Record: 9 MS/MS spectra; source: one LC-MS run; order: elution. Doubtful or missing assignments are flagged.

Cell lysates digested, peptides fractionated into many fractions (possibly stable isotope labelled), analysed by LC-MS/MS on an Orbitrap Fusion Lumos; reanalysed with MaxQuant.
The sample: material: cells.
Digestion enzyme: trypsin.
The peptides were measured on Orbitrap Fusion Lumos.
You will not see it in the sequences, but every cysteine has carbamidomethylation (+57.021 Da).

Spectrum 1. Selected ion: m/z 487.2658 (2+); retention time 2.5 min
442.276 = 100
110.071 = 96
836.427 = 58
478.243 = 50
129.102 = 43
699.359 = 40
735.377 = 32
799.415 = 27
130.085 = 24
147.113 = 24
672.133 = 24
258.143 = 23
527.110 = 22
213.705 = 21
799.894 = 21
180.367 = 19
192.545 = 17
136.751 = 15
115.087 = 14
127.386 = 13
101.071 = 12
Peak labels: -
Candidate sequences: unidentified

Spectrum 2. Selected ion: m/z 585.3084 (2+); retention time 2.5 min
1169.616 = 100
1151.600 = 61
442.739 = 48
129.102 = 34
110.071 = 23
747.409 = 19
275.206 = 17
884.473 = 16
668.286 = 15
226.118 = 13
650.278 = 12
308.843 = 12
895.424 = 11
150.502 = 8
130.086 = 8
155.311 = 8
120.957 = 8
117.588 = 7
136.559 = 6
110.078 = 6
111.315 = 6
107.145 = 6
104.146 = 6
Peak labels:
275.206  y2
747.409  y7
884.473  y8
442.739  y8^2
668.286  b7
895.424  b9
129.102  y1-H2O
130.086  y1-NH3
650.278  b7-H2O
110.071  imm(H)
Candidate sequences:
* EGVHGGMINKK - 90%
Cleavages seen: 4 of 10

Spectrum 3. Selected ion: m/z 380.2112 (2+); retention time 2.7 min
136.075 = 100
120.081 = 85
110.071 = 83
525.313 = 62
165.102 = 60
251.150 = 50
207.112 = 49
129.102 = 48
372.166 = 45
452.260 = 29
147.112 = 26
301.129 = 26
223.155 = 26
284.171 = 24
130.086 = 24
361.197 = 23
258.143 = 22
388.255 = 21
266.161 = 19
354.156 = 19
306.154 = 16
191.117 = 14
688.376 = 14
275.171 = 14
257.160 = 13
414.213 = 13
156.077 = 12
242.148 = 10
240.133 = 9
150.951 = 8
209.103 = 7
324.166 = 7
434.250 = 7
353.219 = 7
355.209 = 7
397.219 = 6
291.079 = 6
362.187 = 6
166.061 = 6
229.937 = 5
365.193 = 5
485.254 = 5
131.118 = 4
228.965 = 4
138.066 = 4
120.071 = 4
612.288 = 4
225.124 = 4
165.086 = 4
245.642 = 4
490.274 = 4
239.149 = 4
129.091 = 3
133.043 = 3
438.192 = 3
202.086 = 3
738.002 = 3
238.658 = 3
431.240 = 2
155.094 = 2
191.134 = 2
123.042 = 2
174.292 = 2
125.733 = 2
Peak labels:
147.112  y1
388.255  y4
525.313  y5
688.376  y6
372.166  b3
129.102  y1-H2O
130.086  y1-NH3
354.156  b3-H2O
207.112  a2
242.148  internal AGL
110.071  imm(H)
136.075  imm(Y)
Candidate sequences:
* AYHAGLK - 45%

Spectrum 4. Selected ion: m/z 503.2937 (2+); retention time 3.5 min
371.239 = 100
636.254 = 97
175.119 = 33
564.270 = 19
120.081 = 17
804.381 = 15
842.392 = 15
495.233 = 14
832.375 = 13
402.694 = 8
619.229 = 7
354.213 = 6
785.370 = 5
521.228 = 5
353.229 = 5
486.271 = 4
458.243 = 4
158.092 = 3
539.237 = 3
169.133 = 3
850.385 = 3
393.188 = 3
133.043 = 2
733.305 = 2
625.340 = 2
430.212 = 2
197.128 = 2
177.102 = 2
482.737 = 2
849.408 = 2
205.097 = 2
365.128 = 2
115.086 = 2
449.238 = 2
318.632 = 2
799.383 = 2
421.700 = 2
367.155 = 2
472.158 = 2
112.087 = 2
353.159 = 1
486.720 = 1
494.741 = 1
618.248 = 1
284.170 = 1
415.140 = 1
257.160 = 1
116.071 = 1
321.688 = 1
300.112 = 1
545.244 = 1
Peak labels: -
Candidate sequences: no reliable match

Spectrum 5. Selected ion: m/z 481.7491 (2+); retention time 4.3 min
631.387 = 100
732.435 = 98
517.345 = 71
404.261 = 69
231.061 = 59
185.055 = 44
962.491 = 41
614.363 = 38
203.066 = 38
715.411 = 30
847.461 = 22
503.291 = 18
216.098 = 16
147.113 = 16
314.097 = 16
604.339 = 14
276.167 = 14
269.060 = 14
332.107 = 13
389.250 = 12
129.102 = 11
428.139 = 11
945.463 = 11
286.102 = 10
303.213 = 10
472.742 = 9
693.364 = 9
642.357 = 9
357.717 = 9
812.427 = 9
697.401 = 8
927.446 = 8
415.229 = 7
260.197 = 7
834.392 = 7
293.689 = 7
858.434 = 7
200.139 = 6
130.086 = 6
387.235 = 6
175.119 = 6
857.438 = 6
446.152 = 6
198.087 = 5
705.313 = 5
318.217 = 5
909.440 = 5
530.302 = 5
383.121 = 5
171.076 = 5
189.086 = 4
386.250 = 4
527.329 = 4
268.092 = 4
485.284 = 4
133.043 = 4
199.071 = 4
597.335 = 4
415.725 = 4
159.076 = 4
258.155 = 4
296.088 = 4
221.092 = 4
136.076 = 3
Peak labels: -
Candidate sequences: not identified

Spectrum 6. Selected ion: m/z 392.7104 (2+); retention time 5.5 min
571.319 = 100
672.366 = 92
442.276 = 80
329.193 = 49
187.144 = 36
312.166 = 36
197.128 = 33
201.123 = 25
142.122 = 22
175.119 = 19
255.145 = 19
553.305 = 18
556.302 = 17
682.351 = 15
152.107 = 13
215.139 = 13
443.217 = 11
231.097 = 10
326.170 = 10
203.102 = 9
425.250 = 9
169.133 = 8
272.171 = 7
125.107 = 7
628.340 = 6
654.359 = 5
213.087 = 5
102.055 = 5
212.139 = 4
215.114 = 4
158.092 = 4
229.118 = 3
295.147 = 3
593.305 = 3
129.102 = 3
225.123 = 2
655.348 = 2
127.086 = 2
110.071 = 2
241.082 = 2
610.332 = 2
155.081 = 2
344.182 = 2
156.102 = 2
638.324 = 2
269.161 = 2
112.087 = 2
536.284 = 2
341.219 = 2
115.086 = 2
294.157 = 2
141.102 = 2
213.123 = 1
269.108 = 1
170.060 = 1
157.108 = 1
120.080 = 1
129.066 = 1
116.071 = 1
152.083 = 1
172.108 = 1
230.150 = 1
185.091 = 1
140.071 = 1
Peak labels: -
Candidate sequences: no confident match

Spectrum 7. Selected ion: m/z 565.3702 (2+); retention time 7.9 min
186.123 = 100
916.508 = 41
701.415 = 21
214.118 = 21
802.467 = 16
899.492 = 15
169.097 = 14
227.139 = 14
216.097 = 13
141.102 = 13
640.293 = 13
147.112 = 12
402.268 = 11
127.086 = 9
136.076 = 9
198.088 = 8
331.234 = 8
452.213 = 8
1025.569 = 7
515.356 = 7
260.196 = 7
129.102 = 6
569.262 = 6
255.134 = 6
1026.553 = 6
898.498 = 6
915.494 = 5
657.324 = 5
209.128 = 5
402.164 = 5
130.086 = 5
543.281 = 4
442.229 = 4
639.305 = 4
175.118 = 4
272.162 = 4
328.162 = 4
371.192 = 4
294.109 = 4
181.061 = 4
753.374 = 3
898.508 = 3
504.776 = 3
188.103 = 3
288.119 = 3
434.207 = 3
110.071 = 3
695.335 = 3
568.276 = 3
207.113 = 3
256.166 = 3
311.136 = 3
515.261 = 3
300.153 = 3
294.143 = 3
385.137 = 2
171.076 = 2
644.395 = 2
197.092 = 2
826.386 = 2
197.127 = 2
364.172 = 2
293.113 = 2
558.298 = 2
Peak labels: -
Candidate sequences: unidentified

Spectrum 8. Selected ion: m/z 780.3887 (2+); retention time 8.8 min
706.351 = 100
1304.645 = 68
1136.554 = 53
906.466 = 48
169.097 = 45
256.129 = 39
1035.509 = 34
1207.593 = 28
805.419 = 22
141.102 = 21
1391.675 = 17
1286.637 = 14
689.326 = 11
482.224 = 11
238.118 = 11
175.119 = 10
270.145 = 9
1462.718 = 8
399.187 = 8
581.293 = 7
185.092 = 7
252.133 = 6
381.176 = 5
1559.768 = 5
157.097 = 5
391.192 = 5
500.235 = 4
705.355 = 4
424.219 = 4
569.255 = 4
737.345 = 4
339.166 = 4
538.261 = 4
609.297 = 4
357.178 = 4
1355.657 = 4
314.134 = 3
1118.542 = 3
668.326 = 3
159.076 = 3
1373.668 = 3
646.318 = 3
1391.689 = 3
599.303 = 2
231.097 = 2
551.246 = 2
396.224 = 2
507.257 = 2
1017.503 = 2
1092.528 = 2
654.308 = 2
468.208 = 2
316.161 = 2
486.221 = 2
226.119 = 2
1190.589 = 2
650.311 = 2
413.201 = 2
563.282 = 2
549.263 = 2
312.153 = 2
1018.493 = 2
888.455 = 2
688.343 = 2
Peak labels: -
Candidate sequences: no confident match

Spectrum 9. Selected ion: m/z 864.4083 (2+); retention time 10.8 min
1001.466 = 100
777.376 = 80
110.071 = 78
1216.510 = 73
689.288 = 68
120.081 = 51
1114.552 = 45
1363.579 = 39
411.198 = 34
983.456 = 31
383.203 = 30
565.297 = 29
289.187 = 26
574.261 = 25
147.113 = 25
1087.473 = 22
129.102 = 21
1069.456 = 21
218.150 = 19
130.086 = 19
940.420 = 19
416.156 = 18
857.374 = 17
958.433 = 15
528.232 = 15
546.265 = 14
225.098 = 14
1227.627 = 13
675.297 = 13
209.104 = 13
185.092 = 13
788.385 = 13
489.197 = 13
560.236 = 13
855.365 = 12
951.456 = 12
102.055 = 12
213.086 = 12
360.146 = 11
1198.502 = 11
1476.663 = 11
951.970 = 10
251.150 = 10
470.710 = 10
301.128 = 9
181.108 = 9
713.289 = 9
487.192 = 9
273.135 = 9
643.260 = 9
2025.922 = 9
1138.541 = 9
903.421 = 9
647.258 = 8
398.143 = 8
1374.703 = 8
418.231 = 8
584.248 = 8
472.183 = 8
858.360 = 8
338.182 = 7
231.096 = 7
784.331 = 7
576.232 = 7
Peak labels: -
Candidate sequences: none found
Some peaks fit a peptide that may have been co-isolated: TTAHYDPATEEFIIHSPDFEAAK/3 at m/z 864.08, with y1 147.113, y2 218.150, y3 289.187, b4 411.198, y4 418.231, y5 565.297, b5 574.261, b6 689.288, y7 777.376, b8 857.374, b9 958.433, y9 1001.466, b10 1087.473, y10 1114.552, b11 1216.510, b12 1363.579, y12 1374.703, b13 1476.663, b18 2025.922